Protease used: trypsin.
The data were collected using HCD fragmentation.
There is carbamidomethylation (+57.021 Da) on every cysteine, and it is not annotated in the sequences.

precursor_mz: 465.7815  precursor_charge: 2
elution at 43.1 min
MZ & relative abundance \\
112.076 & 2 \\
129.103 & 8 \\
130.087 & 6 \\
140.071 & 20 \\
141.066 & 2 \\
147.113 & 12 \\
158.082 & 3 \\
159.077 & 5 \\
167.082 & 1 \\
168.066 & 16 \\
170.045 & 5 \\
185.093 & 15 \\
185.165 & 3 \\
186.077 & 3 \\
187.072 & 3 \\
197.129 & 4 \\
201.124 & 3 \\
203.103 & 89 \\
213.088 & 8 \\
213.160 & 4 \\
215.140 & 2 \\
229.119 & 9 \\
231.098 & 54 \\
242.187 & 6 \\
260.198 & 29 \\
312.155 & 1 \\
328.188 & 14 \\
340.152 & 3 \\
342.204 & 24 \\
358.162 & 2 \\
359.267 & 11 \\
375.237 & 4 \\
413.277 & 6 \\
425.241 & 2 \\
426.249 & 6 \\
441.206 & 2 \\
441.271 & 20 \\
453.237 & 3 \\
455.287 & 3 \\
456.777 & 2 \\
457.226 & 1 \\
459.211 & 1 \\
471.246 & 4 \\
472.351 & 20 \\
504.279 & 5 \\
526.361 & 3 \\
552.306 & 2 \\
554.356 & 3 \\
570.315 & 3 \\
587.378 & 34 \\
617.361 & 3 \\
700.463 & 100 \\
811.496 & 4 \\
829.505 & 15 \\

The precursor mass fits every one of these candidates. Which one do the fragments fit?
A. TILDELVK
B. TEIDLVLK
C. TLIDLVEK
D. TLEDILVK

B fits best.

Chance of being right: 0.99
Fragment matches: 700.463 y6; 203.103 a2; 231.098 b2; 587.378 y5; 260.198 y2; 342.204 internal IDL; 441.271 internal IDLV; 472.351 y4; 829.505 y7; 328.188 internal DLV; 147.113 y1; 359.267 y3; 229.119 internal ID; 213.088 b2-H2O; 129.103 y1-H2O; 130.087 y1-NH3; 242.187 y2-H2O; 213.160 internal LV; 811.496 y7-H2O; 471.246 internal EIDL; 185.165 internal LV-CO; 201.124 internal ID-CO; 340.152 internal EID-H2O; 456.777 precursor-H2O²⁺; 358.162 internal EID; 459.211 b4